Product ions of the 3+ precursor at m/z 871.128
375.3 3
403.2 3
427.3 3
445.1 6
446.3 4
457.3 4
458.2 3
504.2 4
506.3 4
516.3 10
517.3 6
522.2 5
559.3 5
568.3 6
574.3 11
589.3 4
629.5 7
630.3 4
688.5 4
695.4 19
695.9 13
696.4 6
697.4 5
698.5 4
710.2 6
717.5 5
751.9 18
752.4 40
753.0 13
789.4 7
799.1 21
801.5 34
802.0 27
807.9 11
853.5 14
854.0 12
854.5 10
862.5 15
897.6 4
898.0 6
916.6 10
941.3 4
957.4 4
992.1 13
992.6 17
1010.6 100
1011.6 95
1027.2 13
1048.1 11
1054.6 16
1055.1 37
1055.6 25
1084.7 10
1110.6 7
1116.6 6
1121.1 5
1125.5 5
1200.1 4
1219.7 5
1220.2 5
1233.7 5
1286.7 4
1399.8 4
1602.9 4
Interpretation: MDQGNQLFTLALGLVPPWAVDAVR
Estimated probability: 90%
Share of listed intensity explained: 29% | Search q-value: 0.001
Ions assigned: 375.3 (b3), 457.3 (y8^2), 559.3 (y5), 695.4 (b13^2), 751.9 (b14^2), 801.5 (b15^2), 916.6 (b8-H2O), 992.6 (y9-H2O), 1010.6 (y9), 1027.2 (b19^2), 1219.7 (b11)

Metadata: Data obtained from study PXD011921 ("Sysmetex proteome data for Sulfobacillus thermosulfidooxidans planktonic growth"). Recorded for this sample: organism: Sulfobacillus thermosulfidooxidans; strain: DSM 9293; genome: GCF_900176145.1; material: planktonic cells. Cleaved with trypsin. The spectra were recorded on LTQ Orbitrap Elite. Fragment m/z values are accurate only to about 0.5.